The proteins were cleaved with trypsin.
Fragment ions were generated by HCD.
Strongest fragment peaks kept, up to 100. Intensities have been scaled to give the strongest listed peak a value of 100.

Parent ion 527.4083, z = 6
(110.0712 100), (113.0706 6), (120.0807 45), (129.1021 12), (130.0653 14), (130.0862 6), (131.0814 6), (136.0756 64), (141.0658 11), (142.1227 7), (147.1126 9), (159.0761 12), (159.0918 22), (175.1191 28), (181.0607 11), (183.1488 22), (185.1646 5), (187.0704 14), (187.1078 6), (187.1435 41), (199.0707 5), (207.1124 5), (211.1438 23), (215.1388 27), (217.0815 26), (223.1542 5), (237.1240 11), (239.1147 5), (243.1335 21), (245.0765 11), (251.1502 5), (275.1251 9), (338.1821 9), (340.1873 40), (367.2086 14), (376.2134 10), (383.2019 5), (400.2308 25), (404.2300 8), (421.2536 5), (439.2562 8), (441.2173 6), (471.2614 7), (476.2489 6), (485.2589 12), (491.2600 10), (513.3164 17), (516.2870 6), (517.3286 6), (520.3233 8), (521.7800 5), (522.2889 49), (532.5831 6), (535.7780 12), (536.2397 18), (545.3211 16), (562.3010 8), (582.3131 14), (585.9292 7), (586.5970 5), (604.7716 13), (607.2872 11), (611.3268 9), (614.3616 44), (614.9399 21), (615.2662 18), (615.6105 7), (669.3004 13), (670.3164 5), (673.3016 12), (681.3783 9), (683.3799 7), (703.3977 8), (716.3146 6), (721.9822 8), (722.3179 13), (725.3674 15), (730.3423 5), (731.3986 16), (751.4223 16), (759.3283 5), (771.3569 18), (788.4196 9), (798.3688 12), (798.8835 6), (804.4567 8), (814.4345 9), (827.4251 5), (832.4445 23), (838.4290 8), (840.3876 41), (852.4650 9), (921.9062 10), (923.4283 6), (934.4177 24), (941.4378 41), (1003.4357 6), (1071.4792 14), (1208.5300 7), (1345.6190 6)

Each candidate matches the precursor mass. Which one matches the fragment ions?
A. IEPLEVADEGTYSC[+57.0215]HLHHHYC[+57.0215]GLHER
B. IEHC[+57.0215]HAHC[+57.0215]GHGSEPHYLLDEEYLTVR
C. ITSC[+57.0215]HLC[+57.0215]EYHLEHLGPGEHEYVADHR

Result: A, IEPLEVADEGTYSC[+57.0215]HLHHHYC[+57.0215]GLHER. Ion matches (b and y): 22 for A, 2 for B and 2 for C.

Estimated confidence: 99%
Peak labels: 110.0712: immonium H; 136.0756: immonium Y; 175.1191: y1+; 215.1388: a2+; 243.1335: b2+; 340.1873: b3+; 439.2562: int. PLEV; 441.2173: y3+; 532.5831: y12+++; 536.2397: y8++; 582.3131: b5+; 585.9292: y13+++; 604.7716: y9++; 611.3268: y5+; 614.9399: y14+++; 669.3004: y15+++; 673.3016: y10++; 681.3783: b6+; 721.9822: y17+++; 722.3179: y17+++ M+1; 771.3569: y6+; 798.3688: y12++; 921.9062: y14++; 934.4177: y7+; 1003.4357: y15++; 1071.4792: y8+; 1208.5300: y9+